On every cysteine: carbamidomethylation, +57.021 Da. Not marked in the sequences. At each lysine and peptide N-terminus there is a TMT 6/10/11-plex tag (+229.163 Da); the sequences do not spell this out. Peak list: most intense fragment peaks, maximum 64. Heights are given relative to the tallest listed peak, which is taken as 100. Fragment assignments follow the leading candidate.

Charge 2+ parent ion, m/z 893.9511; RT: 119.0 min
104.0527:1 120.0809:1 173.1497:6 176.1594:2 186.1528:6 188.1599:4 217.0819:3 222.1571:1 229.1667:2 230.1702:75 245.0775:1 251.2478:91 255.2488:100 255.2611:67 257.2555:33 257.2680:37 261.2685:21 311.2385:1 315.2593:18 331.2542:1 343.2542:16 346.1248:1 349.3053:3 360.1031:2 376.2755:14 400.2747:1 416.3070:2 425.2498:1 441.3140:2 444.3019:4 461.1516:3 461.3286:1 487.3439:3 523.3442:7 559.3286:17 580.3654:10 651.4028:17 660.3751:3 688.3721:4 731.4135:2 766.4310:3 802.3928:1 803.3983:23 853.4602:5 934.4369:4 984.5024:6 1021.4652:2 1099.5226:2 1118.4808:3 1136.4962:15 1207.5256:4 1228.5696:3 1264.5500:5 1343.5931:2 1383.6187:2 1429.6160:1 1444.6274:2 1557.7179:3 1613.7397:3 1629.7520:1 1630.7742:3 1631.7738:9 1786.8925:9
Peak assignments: 376.28 [y1] | 523.34 [y2] | 580.37 [y3] | 651.40 [y4] | 766.43 [y5] | 853.46 [y6] | 984.50 [y7] | 1099.52 [y8] | 1228.57 [y9] | 1343.59 [y10] | 343.25 [b1] | 444.30 [b2] | 559.33 [b3] | 688.37 [b4] | 803.40 [b5] | 934.44 [b6] | 1021.47 [b7] | 1136.50 [b8] | 1207.53 [b9] | 1264.55 [b10] | 1118.48 [b8-H2O] | 315.26 [a1] | 416.31 [a2] | 660.38 [a4] | 1786.89 [precursor] | 346.12 [internal TDE] | 360.10 [internal DED] | 461.15 [internal TDED] | 104.05 [Imm-M] | 120.08 [Imm-F] | 230.17 [tag ion]
Assignment: LTDEDMSDAGFK - 99%
Modifications: only the fixed ones | Molecular formula: C71[13C]8H125N15[15N]2O27S | Theoretical neutral mass: 1785.8861 Da | Share of listed intensity explained: 41% | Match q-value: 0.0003 | Residues whose order the peaks leave open: none

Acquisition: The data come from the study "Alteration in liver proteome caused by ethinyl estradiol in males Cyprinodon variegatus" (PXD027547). Sample source (organism): Cyprinodon variegatus. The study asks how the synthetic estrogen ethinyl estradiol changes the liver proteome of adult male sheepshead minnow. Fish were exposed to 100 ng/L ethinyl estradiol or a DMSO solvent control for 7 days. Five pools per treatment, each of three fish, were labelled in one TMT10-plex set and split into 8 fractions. Digestion: trypsin. Mass spectrometer used: LTQ Orbitrap Elite.